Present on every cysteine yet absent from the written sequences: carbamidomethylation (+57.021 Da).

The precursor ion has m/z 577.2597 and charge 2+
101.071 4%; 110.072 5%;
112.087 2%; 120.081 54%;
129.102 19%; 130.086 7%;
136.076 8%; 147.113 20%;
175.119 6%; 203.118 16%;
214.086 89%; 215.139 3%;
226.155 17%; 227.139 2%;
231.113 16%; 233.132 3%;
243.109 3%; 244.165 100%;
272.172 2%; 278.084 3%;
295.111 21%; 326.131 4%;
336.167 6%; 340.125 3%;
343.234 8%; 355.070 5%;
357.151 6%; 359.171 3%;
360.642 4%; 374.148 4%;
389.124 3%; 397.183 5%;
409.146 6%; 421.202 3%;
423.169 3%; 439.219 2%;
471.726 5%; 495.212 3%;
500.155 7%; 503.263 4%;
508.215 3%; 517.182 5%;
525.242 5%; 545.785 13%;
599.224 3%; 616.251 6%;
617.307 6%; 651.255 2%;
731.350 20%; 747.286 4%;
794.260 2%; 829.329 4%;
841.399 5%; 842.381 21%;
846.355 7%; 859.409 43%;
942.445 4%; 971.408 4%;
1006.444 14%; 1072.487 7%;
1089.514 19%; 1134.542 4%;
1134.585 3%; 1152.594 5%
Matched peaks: y1+ (147.113), y2+ (244.165), y3+ (343.234), y4+ (503.263), y5+ (617.307), y6+ (731.350), y7+ (859.409), y8+ (1006.444), b2+ (295.111), b3+ (423.169), b5+ (651.255), y1-H2O+ (129.102), y1-NH3+ (130.086), y2-H2O+ (226.155), y2-NH3+ (227.139), y7-NH3+ (842.381), y8-CH4SO+ (942.445), y8-NH3++ (495.212), b2-CH4SO+ (231.113), b3-CH4SO+ (359.171), b6-CH4SO+ (747.286), b6-NH3+ (794.260), b7-CH4SO+ (846.355), int QN (243.109), int QNN (357.151), int NCV (374.148), int NNC (389.124), int QNNC (517.182), Imm-Q (101.071), Imm-F (120.081)
Peptide candidates:
1) FM[Oxidation]QNNCVPK, probability 99%
Modified residues: oxidation on M2
Chemical formula: C48H76N14O15S2
Theoretical neutral mass: 1152.5056 Da
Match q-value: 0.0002
Protein: G2/mitotic-specific cyclin-B1 (CCNB1, P14635)
Protein's organism: Homo sapiens
Observed mass: 1152.505 Da
Residues whose order the peaks leave open: none

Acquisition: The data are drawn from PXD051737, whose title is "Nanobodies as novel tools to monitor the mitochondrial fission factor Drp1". The biological material was derived from Homo sapiens. Digest: trypsin. Which instrument? Q Exactive HF. Peaks come from MaxQuant's processed lists, in which most multiply charged fragments are given as 1+.